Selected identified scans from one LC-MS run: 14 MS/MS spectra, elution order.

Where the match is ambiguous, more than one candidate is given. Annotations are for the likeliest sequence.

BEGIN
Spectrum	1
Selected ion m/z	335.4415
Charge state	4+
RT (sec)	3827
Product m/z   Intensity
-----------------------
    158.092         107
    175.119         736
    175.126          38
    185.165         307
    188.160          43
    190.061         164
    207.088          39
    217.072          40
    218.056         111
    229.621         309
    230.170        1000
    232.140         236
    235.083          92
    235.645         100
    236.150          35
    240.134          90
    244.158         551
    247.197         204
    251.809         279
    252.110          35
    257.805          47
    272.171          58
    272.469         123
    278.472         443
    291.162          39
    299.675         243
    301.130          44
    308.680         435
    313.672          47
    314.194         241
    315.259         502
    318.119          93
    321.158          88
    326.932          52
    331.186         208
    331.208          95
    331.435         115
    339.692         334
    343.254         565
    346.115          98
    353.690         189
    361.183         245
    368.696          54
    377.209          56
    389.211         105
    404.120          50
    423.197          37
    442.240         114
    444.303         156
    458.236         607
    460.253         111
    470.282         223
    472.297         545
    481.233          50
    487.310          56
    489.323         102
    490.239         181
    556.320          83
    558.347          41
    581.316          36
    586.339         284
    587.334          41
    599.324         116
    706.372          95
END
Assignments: 175.119 = y1 +R, 487.310 = y4 +GVR, 244.158 = y4^2, 308.680 = y5^2 +E, 377.209 = y6^2 +H, 251.809 = y6^3, 343.254 = b1 +[TMT6plex]-I, 472.297 = b2 +E, 586.339 = b3 +N, 158.092 = y1-NH3, 314.194 = y2-NH3, 470.282 = y4-NH3, 235.645 = y4-NH3^2, 599.324 = y5-NH3, 299.675 = y5-H2O^2, 368.696 = y6-NH3^2, 490.239 = y8-NH3^2, 706.372 = b4-NH3, 353.690 = b4-NH3^2, 315.259 = a1, 444.303 = a2, 558.347 = a3, 331.186 = precursor-NH3^4, 252.110 = internal-NH, 423.197 = internal-HEGV, 442.240 = internal-EGVR, 230.170 = whole tag, 236.150 = y4-NH3^2 iso1, 331.435 = precursor-NH3^4 iso1
Proposed sequence: [TMT6plex]-IENHEGVRR
Conf.: almost certain
Could also be: none in contention

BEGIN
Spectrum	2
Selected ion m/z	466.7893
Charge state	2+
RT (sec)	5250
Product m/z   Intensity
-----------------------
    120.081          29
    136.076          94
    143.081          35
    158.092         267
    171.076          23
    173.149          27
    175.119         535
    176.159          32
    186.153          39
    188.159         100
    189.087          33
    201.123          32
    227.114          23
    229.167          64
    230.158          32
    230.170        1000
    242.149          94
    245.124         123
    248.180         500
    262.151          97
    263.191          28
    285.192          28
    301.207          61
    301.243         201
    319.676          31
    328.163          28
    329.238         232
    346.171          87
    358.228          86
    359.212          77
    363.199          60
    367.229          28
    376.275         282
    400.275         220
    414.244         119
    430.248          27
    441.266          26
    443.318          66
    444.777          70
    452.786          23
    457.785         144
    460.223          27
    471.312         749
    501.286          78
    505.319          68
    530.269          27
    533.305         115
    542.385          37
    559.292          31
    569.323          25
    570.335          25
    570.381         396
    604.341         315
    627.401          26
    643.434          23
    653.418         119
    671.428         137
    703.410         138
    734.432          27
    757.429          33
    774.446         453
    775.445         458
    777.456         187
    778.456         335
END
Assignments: 175.119 = y1 +R, 262.151 = y2 +S, 363.199 = y3 +T, 533.305 = y5 +AV, 604.341 = y6 +A, 329.238 = b1 +[TMT6plex]-V, 400.275 = b2 +A, 471.312 = b3 +A, 570.381 = b4 +V, 671.428 = b5 +T, 158.092 = y1-NH3, 245.124 = y2-NH3, 346.171 = y3-NH3, 653.418 = b5-H2O, 301.243 = a1, 443.318 = a3, 542.385 = a4, 643.434 = a5, 457.785 = precursor-H2O^2, 143.081 = internal-AA, 171.076 = internal-TS-H2O, 189.087 = internal-TS, 201.123 = internal-VT, 242.149 = internal-AAV, 230.170 = whole tag
Proposed sequence: [TMT6plex]-VAAVTSR
Conf.: almost certain
Could also be: none in contention

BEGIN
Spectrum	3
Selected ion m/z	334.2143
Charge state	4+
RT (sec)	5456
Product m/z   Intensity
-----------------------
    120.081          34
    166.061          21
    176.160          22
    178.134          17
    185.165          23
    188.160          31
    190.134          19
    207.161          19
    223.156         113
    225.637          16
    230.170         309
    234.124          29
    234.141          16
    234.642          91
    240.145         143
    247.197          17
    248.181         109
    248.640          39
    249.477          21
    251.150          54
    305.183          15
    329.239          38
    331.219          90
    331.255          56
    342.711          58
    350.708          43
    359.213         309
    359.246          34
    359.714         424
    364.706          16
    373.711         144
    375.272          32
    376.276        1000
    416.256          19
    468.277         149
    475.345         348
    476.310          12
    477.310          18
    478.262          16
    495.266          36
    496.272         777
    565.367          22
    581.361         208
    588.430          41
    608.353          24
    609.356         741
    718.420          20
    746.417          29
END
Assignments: 376.276 = y1 +K[TMT6plex], 475.345 = y2 +V, 588.430 = y3 +I, 359.213 = b1 +[TMT6plex]-E, 496.272 = b2 +H, 248.640 = b2^2, 609.356 = b3 +L, 305.183 = b3^2, 746.417 = b4 +H, 373.711 = b4^2, 249.477 = b4^3, 359.246 = y1-NH3, 478.262 = b2-H2O, 364.706 = b4-H2O^2, 331.219 = a1, 468.277 = a2, 581.361 = a3, 718.420 = a4, 223.156 = internal-HL-CO, 251.150 = internal-HL, 230.170 = whole tag
Proposed sequence: [TMT6plex]-EHLHIVK[TMT6plex]
Conf.: almost certain
Could also be: none in contention

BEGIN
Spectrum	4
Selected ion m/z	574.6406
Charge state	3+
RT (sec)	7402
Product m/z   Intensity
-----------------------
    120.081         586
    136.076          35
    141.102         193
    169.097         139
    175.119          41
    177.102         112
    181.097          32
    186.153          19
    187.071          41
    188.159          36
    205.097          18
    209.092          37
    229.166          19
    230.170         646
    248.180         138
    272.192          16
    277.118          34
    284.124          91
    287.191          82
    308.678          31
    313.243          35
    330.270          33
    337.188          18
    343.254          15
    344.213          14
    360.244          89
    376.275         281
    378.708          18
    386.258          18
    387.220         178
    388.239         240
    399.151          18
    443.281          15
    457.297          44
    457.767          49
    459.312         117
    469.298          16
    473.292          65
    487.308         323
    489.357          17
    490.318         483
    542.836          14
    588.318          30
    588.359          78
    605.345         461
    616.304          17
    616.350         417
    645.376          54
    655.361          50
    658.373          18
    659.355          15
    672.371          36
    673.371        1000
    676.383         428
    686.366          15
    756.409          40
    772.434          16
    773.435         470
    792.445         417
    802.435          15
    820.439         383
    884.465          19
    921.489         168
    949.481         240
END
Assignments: 376.275 = y1 +K[TMT6plex], 490.318 = y2 +N, 605.345 = y3 +D, 676.383 = y4 +A, 773.435 = y5 +P, 387.220 = y5^2, 287.191 = b1 +[TMT6plex]-G, 388.239 = b2 +T, 487.308 = b3 +V, 616.350 = b4 +E, 673.371 = b5 +G, 820.439 = b6 +F, 949.481 = b7 +E, 473.292 = y2-NH3, 588.318 = y3-NH3, 658.373 = y4-H2O, 659.355 = y4-NH3, 756.409 = y5-NH3, 378.708 = y5-NH3^2, 884.465 = y6-H2O, 469.298 = b3-H2O, 655.361 = b5-H2O, 802.435 = b6-H2O, 360.244 = a2, 459.312 = a3, 645.376 = a5, 792.445 = a6, 921.489 = a7, 141.102 = internal-PA-CO, 169.097 = internal-PA, 177.102 = internal-GF-CO, 187.071 = internal-EG, 205.097 = internal-GF, 277.118 = internal-FE, 284.124 = internal-PAD, 120.081 = imm. F, 230.170 = whole tag
Proposed sequence: [TMT6plex]-GTVEGFEPADNK[TMT6plex]
Conf.: almost certain
Could also be: none in contention

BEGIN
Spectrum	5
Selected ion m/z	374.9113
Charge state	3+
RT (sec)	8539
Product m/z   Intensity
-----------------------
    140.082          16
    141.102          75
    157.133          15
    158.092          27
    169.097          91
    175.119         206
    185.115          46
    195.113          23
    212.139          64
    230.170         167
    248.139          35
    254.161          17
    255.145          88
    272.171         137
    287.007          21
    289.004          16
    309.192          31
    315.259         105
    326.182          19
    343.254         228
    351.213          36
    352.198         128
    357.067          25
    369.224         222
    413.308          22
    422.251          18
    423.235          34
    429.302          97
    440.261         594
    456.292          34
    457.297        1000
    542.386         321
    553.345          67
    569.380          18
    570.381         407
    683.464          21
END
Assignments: 175.119 = y1 +R, 272.171 = y2 +P, 369.224 = y3 +P, 185.115 = y3^2, 440.261 = y4 +A, 553.345 = y5 +I, 343.254 = b1 +[TMT6plex]-I, 457.297 = b2 +N, 570.381 = b3 +L, 683.464 = b4 +I, 158.092 = y1-NH3, 254.161 = y2-H2O, 255.145 = y2-NH3, 351.213 = y3-H2O, 352.198 = y3-NH3, 422.251 = y4-H2O, 423.235 = y4-NH3, 315.259 = a1, 429.302 = a2, 542.386 = a3, 141.102 = internal-AP-CO, 169.097 = internal-AP, 195.113 = internal-PP, 230.170 = whole tag
Proposed sequence: [TMT6plex]-INLIAPPR
Conf.: almost certain
Could also be: none in contention

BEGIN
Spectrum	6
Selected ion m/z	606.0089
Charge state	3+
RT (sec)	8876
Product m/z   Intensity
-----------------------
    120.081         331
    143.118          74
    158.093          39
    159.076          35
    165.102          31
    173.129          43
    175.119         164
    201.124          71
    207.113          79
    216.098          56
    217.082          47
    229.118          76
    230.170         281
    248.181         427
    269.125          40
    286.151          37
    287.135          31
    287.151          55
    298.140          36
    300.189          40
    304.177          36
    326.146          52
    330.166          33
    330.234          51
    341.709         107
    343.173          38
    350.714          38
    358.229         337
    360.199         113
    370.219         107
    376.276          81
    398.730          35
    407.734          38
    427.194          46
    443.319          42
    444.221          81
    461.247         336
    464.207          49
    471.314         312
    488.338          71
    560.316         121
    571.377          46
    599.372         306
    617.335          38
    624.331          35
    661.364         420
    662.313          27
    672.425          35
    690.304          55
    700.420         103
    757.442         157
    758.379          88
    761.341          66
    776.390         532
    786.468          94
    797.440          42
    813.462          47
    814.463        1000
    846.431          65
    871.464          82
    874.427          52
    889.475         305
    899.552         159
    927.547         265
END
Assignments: 175.119 = y1 +R, 360.199 = y3 +GQ, 461.247 = y4 +T, 560.316 = y5 +V, 661.364 = y6 +T, 776.390 = y7 +D, 889.475 = y8 +I, 358.229 = b1 +[TMT6plex]-Q, 471.314 = b2 +L, 599.372 = b3 +Q, 700.420 = b4 +T, 757.442 = b5 +G, 814.463 = b6 +G, 927.547 = b7 +I, 158.093 = y1-NH3, 286.151 = y2-NH3, 343.173 = y3-NH3, 444.221 = y4-NH3, 758.379 = y7-H2O, 871.464 = y8-H2O, 797.440 = b6-NH3, 330.234 = a1, 443.319 = a2, 571.377 = a3, 672.425 = a4, 786.468 = a6, 899.552 = a7, 159.076 = internal-TG, 173.129 = internal-TV-CO, 201.124 = internal-TV, 216.098 = internal-TGG, 217.082 = internal-DT, 229.118 = internal-ID, 269.125 = internal-QTG-H2O, 287.135 = internal-QTG, 330.166 = internal-IDT, 230.170 = whole tag
Proposed sequence: [TMT6plex]-QLQTGGIIDTVTGQR
Conf.: almost certain
Could also be: none in contention

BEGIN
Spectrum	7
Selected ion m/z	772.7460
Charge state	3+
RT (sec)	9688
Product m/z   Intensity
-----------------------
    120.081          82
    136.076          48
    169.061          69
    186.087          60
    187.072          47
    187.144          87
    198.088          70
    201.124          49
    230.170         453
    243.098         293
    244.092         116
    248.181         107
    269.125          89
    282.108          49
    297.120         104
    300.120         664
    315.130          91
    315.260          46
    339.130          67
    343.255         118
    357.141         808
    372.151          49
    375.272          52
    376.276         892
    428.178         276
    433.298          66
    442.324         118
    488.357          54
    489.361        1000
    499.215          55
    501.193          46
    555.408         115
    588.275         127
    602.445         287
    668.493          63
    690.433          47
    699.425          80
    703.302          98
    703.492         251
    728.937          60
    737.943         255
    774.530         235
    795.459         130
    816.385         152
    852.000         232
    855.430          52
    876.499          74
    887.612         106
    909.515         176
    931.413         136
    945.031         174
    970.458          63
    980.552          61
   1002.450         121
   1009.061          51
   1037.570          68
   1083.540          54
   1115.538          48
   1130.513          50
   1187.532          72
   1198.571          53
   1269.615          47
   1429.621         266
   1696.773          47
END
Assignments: 376.276 = y1 +K[TMT6plex], 489.361 = y2 +L, 602.445 = y3 +L, 703.492 = y4 +T, 774.530 = y5 +A, 887.612 = y6 +I, 737.943 = y11^2, 795.459 = y12^2 +D, 852.000 = y13^2 +L, 909.515 = y14^2 +D, 945.031 = y15^2 +A, 980.552 = y16^2 +A, 1009.061 = y17^2 +G, 1037.570 = y18^2 +G, 243.098 = b2 +[Acetyl]-AE, 300.120 = b3 +G, 357.141 = b4 +G, 428.178 = b5 +A, 499.215 = b6 +A, 1429.621 = b14, 728.937 = y11-H2O^2, 282.108 = b3-H2O, 339.130 = b4-H2O, 1696.773 = b17-H2O, 169.061 = internal-EG-H2O, 186.087 = internal-GGA, 187.072 = internal-EG, 244.092 = internal-EGG, 315.130 = internal-EGGA, 230.170 = whole tag
Proposed sequence: [Acetyl]-AEGGAADLDTQRSDIATLLK[TMT6plex]
Conf.: almost certain
Could also be: none in contention
Probably mixed in: [TMT6plex]-LVLLGESAVGK[TMT6plex] (2+), giving 433.298 = y2, 442.324 = b2, 555.408 = b3, 668.493 = b4, 690.433 = y5, 876.499 = y7

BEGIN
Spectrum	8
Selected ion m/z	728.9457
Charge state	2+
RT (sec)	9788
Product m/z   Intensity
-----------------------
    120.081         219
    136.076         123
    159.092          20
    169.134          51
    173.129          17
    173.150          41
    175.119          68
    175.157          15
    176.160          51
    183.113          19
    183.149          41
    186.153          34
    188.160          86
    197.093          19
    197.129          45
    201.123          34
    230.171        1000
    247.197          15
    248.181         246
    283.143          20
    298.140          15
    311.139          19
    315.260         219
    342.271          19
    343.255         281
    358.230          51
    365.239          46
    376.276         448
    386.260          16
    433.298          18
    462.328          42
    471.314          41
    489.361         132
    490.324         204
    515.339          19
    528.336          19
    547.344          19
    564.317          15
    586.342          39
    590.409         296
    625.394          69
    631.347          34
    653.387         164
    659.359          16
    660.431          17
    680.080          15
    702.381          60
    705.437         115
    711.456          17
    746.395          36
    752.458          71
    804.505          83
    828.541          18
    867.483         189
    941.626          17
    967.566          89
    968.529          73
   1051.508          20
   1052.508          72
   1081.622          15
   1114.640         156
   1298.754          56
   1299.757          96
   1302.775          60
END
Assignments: 376.276 = y1 +K[TMT6plex], 489.361 = y2 +L, 590.409 = y3 +T, 705.437 = y4 +D, 804.505 = y5 +V, 967.566 = y6 +Y, 1114.640 = y7 +F, 343.255 = b1 +[TMT6plex]-I, 490.324 = b2 +F, 653.387 = b3 +Y, 752.458 = b4 +V, 867.483 = b5 +D, 968.529 = b6 +T, 1081.622 = b7 +L, 315.260 = a1, 462.328 = a2, 625.394 = a3, 283.143 = internal-FY-CO, 311.139 = internal-FY, 120.081 = imm. F, 136.076 = imm. Y, 230.171 = whole tag
Proposed sequence: [TMT6plex]-IFYVDTLK[TMT6plex]
Conf.: almost certain
Could also be: none in contention

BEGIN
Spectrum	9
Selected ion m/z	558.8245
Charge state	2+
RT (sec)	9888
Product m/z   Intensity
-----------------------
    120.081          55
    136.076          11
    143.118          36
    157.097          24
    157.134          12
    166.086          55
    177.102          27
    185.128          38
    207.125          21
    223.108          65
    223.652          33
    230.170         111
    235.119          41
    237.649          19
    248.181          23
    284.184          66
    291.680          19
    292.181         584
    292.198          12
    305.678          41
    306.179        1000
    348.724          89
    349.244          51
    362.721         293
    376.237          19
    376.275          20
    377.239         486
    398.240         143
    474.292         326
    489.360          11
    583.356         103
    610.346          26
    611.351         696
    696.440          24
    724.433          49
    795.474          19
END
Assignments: 166.086 = y1 +F, 223.108 = y2 +G, 377.239 = b1 +[TMT6plex]-F, 474.292 = b2 +P, 611.351 = b3 +H, 724.433 = b4 +L, 362.721 = b4^2, 795.474 = b5 +A, 398.240 = b5^2, 349.244 = a1, 583.356 = a3, 696.440 = a4, 157.097 = internal-VG, 157.134 = internal-LA-CO, 185.128 = internal-LA, 207.125 = internal-PH-CO, 235.119 = internal-PH, 120.081 = imm. F, 230.170 = whole tag
Proposed sequence: [TMT6plex]-FPHLAVGF
Conf.: almost certain
Could also be: none in contention

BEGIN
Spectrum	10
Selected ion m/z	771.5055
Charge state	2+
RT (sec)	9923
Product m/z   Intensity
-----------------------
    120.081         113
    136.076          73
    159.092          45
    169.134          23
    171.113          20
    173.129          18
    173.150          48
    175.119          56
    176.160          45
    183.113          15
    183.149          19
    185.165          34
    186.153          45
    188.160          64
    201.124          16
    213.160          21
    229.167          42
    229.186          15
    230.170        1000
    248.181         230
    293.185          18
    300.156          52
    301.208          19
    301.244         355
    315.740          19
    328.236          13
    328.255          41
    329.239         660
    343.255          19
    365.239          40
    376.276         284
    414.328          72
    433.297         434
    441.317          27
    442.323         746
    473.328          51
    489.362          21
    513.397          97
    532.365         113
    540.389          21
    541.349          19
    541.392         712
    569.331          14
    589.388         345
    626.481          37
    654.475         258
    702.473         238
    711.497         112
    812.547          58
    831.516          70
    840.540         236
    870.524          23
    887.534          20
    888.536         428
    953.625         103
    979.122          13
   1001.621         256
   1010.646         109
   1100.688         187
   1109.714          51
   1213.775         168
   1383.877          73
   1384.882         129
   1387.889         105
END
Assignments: 376.276 = y1 +K[TMT6plex], 433.297 = y2 +G, 532.365 = y3 +V, 589.388 = y4 +G, 702.473 = y5 +L, 831.516 = y6 +E, 888.536 = y7 +G, 1001.621 = y8 +I, 1100.688 = y9 +V, 1213.775 = y10 +L, 329.239 = b1 +[TMT6plex]-V, 442.323 = b2 +L, 541.392 = b3 +V, 654.475 = b4 +I, 711.497 = b5 +G, 840.540 = b6 +E, 953.625 = b7 +L, 1010.646 = b8 +G, 1109.714 = b9 +V, 870.524 = y7-H2O, 301.244 = a1, 414.328 = a2, 513.397 = a3, 626.481 = a4, 812.547 = a6, 171.113 = internal-IG, 185.165 = internal-LV-CO, 213.160 = internal-LV, 300.156 = internal-IGE, 230.170 = whole tag
Proposed sequence: [TMT6plex]-VLVIGELGVGK[TMT6plex]
Conf.: almost certain
Could also be: none in contention

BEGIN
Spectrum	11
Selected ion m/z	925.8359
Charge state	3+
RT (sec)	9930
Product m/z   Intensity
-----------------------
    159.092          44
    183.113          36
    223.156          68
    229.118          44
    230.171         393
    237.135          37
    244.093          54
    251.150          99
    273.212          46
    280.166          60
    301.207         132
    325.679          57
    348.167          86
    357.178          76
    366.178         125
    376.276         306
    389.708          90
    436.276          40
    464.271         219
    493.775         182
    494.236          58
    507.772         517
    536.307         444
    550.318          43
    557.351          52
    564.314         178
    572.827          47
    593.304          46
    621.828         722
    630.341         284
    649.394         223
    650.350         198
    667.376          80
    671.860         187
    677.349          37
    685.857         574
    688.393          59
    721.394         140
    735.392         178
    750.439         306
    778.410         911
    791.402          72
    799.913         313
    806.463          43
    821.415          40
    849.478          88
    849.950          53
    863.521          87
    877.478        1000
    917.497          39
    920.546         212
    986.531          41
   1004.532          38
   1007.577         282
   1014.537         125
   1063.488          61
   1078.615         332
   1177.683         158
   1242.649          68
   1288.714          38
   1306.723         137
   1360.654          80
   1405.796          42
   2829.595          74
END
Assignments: 376.276 = y1 +K[TMT6plex], 536.307 = y2 +C[Carbamidomethyl], 649.394 = y3 +L, 750.439 = y4 +T, 863.521 = y5 +L, 920.546 = y6 +G, 1007.577 = y7 +S, 1078.615 = y8 +A, 1177.683 = y9 +V, 1306.723 = y10 +E, 1405.796 = y11 +V, 301.207 = b1 +[TMT6plex]-A, 464.271 = b2 +Y, 650.350 = b3 +W, 778.410 = b4 +Q, 877.478 = b5 +V, 1014.537 = b6 +H, 507.772 = b6^2, 564.314 = b7^2 +L, 1242.649 = b8 +D, 621.828 = b8^2, 685.857 = b9^2 +Q, 735.392 = b10^2 +V, 799.913 = b11^2 +E, 1288.714 = y10-H2O, 677.349 = b9-NH3^2, 791.402 = b11-NH3^2, 1004.532 = b16-H2O^2, 273.212 = a1, 436.276 = a2, 849.478 = a5, 223.156 = internal-HL-CO, 229.118 = internal-LD, 237.135 = internal-VH, 244.093 = internal-DQ, 251.150 = internal-HL, 357.178 = internal-LDQ, 366.178 = internal-HLD, 494.236 = internal-HLDQ, 159.092 = imm. W, 230.171 = whole tag
Proposed sequence: [TMT6plex]-AYWQVHLDQVEVASGLTLC[Carbamidomethyl]K[TMT6plex]
Conf.: almost certain
Could also be: none in contention

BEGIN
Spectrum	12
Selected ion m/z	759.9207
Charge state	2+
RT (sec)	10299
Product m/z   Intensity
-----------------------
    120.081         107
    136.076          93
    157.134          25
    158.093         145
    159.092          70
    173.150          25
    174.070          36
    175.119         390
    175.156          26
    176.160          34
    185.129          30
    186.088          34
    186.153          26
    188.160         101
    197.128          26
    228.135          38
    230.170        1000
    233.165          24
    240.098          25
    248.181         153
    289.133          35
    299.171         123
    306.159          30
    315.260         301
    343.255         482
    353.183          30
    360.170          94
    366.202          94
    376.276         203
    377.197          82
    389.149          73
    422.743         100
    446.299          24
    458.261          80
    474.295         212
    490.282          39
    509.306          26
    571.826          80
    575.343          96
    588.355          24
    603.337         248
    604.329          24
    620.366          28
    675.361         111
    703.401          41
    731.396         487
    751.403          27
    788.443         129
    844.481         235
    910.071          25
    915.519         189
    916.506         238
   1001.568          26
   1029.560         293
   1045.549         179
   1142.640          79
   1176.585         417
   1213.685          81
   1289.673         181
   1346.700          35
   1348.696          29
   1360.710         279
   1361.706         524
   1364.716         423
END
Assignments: 175.119 = y1 +R, 306.159 = y2 +M, 377.197 = y3 +A, 490.282 = y4 +L, 604.329 = y5 +N, 675.361 = y6 +A, 788.443 = y7 +L, 916.506 = y8 +Q, 1045.549 = y9 +E, 1176.585 = y10 +M, 343.255 = b1 +[TMT6plex]-L, 474.295 = b2 +M, 603.337 = b3 +E, 731.396 = b4 +Q, 844.481 = b5 +L, 915.519 = b6 +A, 1029.560 = b7 +N, 1142.640 = b8 +L, 1213.685 = b9 +A, 158.093 = y1-NH3, 289.133 = y2-NH3, 360.170 = y3-NH3, 315.260 = a1, 446.299 = a2, 575.343 = a3, 703.401 = a4, 1001.568 = a7, 751.403 = precursor-NH3^2, 157.134 = internal-LA-CO, 185.129 = internal-LA, 186.088 = internal-AN, 228.135 = internal-NL, 299.171 = internal-LAN, 389.149 = internal-MEQ, 230.170 = whole tag
Proposed sequence: [TMT6plex]-LMEQLANLAMR
Conf.: highly likely
Could also be: [TMT6plex]-LMEQLANIAMR (less likely)

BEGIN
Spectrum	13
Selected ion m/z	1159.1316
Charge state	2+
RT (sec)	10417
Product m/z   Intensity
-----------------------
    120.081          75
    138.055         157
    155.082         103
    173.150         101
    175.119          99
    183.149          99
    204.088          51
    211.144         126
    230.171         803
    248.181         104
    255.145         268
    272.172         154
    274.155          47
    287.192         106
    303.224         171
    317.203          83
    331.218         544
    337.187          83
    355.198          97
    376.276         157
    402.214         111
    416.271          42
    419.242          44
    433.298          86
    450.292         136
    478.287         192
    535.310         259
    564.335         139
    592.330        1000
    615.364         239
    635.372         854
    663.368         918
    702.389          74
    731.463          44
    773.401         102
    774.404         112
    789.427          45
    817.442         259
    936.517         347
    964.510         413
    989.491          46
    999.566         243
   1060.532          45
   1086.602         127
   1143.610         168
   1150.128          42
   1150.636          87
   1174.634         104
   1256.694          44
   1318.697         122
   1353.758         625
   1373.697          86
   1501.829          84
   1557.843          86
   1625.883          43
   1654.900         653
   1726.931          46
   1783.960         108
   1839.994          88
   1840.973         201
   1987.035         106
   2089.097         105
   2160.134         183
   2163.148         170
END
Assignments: 175.119 = y1 +R, 272.172 = y2 +P, 419.242 = y3 +F, 615.364 = y5 +PV, 702.389 = y6 +S, 789.427 = y7 +S, 999.566 = y9 +PL, 1086.602 = y10 +S, 1143.610 = y11 +G, 1256.694 = y12 +L, 1353.758 = y13 +P, 1557.843 = y15 +GF, 1654.900 = y16 +P, 1839.994 = y19 +GGA, 1987.035 = y20 +F, 331.218 = b1 +[TMT6plex]-T, 478.287 = b2 +F, 535.310 = b3 +G, 592.330 = b4 +G, 663.368 = b5 +A, 817.442 = b7 +PG, 964.510 = b8 +F, 1174.634 = b10 +PL, 1318.697 = b12 +GS, 255.145 = y2-NH3, 402.214 = y3-NH3, 303.224 = a1, 450.292 = a2, 564.335 = a4, 635.372 = a5, 936.517 = a8, 1150.128 = precursor-H2O^2, 155.082 = internal-PG, 183.149 = internal-PL-CO, 211.144 = internal-PL, 355.198 = internal-PLGS, 120.081 = imm. F, 230.171 = whole tag, 1150.636 = precursor-H2O^2 iso1
Proposed sequence: [TMT6plex]-TFGGAPGFPLGSPLSSPVFPR
Conf.: almost certain
Could also be: none in contention

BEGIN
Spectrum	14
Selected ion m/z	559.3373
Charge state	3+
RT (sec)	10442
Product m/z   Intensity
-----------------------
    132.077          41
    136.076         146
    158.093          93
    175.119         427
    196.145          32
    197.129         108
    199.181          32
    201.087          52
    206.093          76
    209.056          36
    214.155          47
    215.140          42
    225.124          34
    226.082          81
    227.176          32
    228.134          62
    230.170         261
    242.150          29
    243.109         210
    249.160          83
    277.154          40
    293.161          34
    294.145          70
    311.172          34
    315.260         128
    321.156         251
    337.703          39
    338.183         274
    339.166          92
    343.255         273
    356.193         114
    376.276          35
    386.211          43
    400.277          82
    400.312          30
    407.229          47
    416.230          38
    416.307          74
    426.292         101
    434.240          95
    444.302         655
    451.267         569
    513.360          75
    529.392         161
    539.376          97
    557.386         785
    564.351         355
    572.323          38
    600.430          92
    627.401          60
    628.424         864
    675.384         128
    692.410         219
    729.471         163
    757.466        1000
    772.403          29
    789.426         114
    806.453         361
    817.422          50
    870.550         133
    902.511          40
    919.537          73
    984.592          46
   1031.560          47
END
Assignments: 175.119 = y1 +R, 338.183 = y2 +Y, 451.267 = y3 +L, 564.351 = y4 +I, 692.410 = y5 +Q, 806.453 = y6 +N, 919.537 = y7 +L, 343.255 = b1 +[TMT6plex]-L, 444.302 = b2 +T, 557.386 = b3 +L, 628.424 = b4 +A, 757.466 = b5 +E, 870.550 = b6 +L, 984.592 = b7 +N, 158.093 = y1-NH3, 321.156 = y2-NH3, 434.240 = y3-NH3, 675.384 = y5-NH3, 789.426 = y6-NH3, 902.511 = y7-NH3, 1031.560 = y8-NH3, 426.292 = b2-H2O, 539.376 = b3-H2O, 315.260 = a1, 416.307 = a2, 529.392 = a3, 600.430 = a4, 729.471 = a5, 197.129 = internal-TL-H2O, 199.181 = internal-IL-CO, 201.087 = internal-AE, 214.155 = internal-QI-CO, 215.140 = internal-TL, 227.176 = internal-IL, 228.134 = internal-LN, 242.150 = internal-QI, 243.109 = internal-NQ, 249.160 = internal-LY-CO, 277.154 = internal-LY, 356.193 = internal-LNQ, 136.076 = imm. Y, 230.170 = whole tag
Proposed sequence: [TMT6plex]-LTLAELNQILYR
Conf.: almost certain
Could also be: none in contention

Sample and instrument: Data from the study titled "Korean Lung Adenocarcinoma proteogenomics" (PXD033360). The sample derives from Homo sapiens. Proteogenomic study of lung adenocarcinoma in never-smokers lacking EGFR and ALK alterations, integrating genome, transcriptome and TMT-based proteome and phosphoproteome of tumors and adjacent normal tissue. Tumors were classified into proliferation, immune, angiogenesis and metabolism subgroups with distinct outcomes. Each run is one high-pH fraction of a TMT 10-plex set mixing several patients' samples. Sample conditions: material: lung tissue; clinical group: never-smoker lung adenocarcinoma without EGFR or ALK alteration; extract: tryptic peptides, high-pH reversed-phase fraction, global proteome; fraction: 24. The proteins had been digested by trypsin. Run on Q Exactive, fragmented with HCD.